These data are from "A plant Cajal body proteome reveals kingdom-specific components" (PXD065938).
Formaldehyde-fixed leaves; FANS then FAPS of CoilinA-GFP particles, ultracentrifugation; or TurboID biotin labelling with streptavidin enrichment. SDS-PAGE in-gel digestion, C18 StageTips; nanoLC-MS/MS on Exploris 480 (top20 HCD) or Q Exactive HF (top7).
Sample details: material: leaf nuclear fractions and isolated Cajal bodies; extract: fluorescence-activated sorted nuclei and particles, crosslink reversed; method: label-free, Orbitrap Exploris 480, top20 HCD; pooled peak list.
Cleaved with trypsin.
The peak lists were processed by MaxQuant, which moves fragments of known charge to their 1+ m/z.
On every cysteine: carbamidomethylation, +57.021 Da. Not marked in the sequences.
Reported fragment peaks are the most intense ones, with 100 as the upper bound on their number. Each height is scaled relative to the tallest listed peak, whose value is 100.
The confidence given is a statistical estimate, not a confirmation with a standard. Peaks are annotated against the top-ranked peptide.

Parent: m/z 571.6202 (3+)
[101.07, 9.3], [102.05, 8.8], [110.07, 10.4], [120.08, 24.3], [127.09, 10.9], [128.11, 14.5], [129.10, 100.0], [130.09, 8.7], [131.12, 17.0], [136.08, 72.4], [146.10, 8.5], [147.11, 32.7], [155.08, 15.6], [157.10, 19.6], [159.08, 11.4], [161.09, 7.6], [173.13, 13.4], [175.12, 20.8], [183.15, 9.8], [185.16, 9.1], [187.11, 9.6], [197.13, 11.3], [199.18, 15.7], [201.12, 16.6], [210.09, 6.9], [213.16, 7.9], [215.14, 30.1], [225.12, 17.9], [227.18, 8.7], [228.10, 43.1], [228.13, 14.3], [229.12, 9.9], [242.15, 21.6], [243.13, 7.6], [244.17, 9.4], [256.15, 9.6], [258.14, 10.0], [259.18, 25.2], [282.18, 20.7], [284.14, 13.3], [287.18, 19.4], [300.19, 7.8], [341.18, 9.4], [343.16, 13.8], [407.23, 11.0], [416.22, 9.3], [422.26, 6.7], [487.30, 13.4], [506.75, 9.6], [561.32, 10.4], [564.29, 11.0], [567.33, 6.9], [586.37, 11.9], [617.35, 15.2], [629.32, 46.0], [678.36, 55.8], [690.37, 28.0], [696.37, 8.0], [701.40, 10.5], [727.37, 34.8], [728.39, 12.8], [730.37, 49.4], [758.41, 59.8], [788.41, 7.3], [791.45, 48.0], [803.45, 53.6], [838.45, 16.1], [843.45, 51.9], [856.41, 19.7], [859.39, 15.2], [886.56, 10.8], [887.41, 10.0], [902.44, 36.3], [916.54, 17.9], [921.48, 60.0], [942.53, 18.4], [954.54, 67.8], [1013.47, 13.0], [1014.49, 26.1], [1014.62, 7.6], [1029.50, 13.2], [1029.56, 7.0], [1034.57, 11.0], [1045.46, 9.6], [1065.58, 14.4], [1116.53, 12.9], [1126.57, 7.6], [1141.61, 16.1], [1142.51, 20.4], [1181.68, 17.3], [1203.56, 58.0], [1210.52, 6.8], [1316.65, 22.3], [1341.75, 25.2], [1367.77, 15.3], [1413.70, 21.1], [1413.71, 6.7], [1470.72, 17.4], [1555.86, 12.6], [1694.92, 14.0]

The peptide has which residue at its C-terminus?
Arginine [R].

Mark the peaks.
m/z 136.08: imm(Y)
m/z 1203.56: y10
m/z 678.36: y5-H2O
m/z 215.14: a2
m/z 120.08: imm(F)
m/z 1316.65: y11
m/z 1413.70: y12
m/z 175.12: y1
m/z 225.12: b2-H2O
m/z 1470.72: y13
m/z 1029.50: y8
m/z 1116.53: y9
m/z 506.75: y8-NH3²⁺
m/z 102.05: a1
m/z 696.37: y5
m/z 243.13: b2
m/z 567.33: y4

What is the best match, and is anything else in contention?
ELGPLSSDAFETYKR 0.99